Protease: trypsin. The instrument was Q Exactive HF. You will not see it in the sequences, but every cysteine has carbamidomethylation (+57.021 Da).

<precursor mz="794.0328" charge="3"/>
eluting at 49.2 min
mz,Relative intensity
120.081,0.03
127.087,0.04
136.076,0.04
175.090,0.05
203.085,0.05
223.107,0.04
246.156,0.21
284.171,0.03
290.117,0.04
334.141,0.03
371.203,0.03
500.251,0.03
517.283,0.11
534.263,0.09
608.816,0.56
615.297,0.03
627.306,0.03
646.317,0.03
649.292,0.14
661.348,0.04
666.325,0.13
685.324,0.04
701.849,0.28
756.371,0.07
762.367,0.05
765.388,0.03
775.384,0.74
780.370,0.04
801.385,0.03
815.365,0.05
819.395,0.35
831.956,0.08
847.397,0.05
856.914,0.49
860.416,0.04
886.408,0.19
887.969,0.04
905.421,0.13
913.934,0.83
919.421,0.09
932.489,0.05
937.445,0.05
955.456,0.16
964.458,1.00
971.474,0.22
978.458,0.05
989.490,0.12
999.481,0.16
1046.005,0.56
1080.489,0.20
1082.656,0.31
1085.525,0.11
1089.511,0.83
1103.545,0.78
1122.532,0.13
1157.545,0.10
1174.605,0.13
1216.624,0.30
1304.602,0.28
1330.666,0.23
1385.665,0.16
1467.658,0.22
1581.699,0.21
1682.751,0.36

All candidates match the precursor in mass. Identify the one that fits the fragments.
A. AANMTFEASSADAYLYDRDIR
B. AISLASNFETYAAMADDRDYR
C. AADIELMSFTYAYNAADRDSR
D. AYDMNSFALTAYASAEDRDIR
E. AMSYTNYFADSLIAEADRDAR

AMSYTNYFADSLIAEADRDAR, listed as E. Matches among the b and y ions: 0 for A, 1 for B, 1 for C, 0 for D and 13 for E.

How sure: 99%
Peak identities:
* 120.081 = F immonium
* 136.076 = Y immonium
* 175.090 = a2+
* 203.085 = b2+
* 246.156 = y2+
* 290.117 = b3+
* 334.141 = int(FAD)
* 517.283 = y4+
* 608.816 = y11++
* 666.325 = y12++
* 701.849 = y13++
* 775.384 = y14++
* 815.365 = y7-NH3+
* 856.914 = y15++
* 905.421 = y16-NH3++
* 913.934 = y16++
* 955.456 = y17-H2O++
* 964.458 = y17++
* 999.481 = y9-NH3+
* 1089.511 = y19++
* 1216.624 = y11+
* 1385.665 = y13-NH3+
Another precursor seems to contribute: AEGFQLQYLNIGGGLGIDYSHK (3+, m/z 794.07): y2+ 284.171, y3+ 371.203, y4+ 534.263, b6+ 646.317, y5+ 649.292, y7+ 819.395, b8+ 937.445, y11+ 1103.545, y13+ 1330.666